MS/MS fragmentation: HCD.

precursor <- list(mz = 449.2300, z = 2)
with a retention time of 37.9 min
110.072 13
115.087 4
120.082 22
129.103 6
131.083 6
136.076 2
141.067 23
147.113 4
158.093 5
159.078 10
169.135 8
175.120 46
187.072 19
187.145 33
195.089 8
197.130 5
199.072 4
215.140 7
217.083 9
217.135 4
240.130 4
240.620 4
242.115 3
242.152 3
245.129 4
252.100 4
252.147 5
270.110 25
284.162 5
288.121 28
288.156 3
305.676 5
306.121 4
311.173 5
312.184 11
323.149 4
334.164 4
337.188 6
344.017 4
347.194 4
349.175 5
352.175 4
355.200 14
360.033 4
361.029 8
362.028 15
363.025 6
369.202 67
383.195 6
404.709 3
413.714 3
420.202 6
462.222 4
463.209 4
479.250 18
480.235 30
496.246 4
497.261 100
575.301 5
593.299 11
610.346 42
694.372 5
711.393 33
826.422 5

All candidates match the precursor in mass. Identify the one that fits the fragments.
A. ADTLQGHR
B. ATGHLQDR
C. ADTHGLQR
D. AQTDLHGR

The answer is ADTLQGHR, option A. Matched b and y ions: 10 for A, 3 for B, 8 for C and 4 for D.

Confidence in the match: 0.90
What each peak is:
497.261,y4
369.202,y3
175.120,y1
610.346,y5
711.393,y6
187.145,int TL-CO
480.235,y4-NH3
288.121,b3
270.110,b3-H2O
187.072,b2
479.250,y4-H2O
110.072,H immonium
159.078,a2
217.083,int DT
195.089,int GH
215.140,int TL
383.195,b4-H2O
197.130,int TL-H2O
826.422,y7
694.372,y6-NH3
158.093,y1-NH3
305.676,y5++
240.620,y4-NH3++
199.072,int DT-H2O
347.194,y6-H2O++
323.149,int QGH
352.175,y3-NH3
242.152,int LQ
404.709,y7-H2O++
413.714,y7++